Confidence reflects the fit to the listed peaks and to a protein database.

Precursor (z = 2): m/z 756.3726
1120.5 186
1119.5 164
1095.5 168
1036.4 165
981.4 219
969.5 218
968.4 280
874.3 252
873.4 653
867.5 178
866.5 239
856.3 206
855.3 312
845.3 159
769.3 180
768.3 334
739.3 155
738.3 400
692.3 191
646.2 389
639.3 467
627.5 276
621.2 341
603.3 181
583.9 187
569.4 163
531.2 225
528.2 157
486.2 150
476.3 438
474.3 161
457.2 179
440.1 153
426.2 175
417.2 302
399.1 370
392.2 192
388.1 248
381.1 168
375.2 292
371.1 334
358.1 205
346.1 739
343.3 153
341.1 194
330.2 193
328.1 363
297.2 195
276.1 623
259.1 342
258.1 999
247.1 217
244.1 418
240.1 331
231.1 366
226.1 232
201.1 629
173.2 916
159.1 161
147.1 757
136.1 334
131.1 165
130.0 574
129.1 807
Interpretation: [Ammonia-loss]-QFSANDKVYTVEK (confidence 0.99)
Chemical formula: C68H102N16O23; Precursor mass error: +0.2 ppm; Matched intensity: 49%; Backbone bonds with an ion: 11 of 12; From protein: Phosphoglucomutase-1 (Pgm1, P38652); Protein's organism: Rattus norvegicus
Peak labels: {"129.1": "y1-H2O", "136.1": "immonium Y", "147.1": "y1", "231.1": "a2", "276.1": "y2", "328.1": "b3-H2O", "346.1": "b3", "358.1": "y3-NH3", "375.2": "y3", "399.1": "b4-H2O", "417.2": "b4", "476.3": "y4", "531.2": "b5", "569.4": "b10²⁺", "583.9": "y10²⁺", "627.5": "y11²⁺", "639.3": "y5", "646.2": "b6", "738.3": "y6", "739.3": "y6 M+1", "866.5": "y7", "873.4": "b8", "874.3": "b8 M+1", "981.4": "y8", "1036.4": "b9", "1095.5": "y9", "1119.5": "b10-H2O", "1120.5": "b10-NH3"}

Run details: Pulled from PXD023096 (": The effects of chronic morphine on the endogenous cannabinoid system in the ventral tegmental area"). The sample was sourced from Rattus norvegicus. Recorded for this sample: strain: Sprague Dawley; material: ventral tegmental area tissue; extract: RIPA lysate, SDS-PAGE in-gel trypsin digest. Run on Orbitrap Fusion Lumos. The fragment scans are low resolution (about ±0.5 m/z).